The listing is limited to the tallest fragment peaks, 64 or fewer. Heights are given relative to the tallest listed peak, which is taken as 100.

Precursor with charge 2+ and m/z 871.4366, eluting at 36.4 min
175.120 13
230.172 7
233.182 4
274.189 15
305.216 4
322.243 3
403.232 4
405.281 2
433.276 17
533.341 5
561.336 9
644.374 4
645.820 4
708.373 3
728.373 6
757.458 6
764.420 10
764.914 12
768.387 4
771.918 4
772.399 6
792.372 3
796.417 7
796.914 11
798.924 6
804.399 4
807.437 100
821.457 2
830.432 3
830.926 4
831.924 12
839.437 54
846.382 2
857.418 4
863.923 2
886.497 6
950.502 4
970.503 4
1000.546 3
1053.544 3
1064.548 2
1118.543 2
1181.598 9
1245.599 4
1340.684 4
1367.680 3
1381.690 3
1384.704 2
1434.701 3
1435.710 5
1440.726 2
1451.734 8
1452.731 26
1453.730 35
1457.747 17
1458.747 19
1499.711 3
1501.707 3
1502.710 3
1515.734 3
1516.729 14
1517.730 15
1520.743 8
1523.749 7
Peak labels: y1 at 175.120; y2 at 274.189; intact tag at 305.216; y3 at 403.232; a1 at 405.281; b1 at 433.276; a2 at 533.341; b2 at 561.336; b3-CH4SO at 644.374; b3 at 708.373; y6-CH4SO at 728.373; b4-CH4SO at 757.458; y6 at 792.372; b4 at 821.457; precursor-CH4SO++ at 839.437; y7-CH4SO at 857.418; b5-CH4SO at 886.497; b5 at 950.502; y8-CH4SO at 970.503; b6-CH4SO at 1000.546; b6 at 1064.548; y10-CH4SO at 1245.599
Candidate: [TMTpro]-QQM[Oxidation]LENQM[Oxidation]EVR (90%)
Modified residues: a TMTpro tag on the N-terminus, oxidation on M3 and oxidation on M8; Formula: C64[13C]7H121N19[15N]2O25S2; Monoisotopic mass: 1740.8459 Da; Precursor mass error: +7.3 ppm; Intensity explained: 30%; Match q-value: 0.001; Species: Mus musculus; Measured neutral mass: 1740.859 Da; Order not fixed by the main ion series: Q7-M8

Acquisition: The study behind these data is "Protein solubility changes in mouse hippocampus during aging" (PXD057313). Source species: Mus musculus. Experimental condition: run type: fraction series; material: hippocampus; fraction: 20. Protease: trypsin. Instrument used: Orbitrap Exploris 480. Fragmentation used: HCD.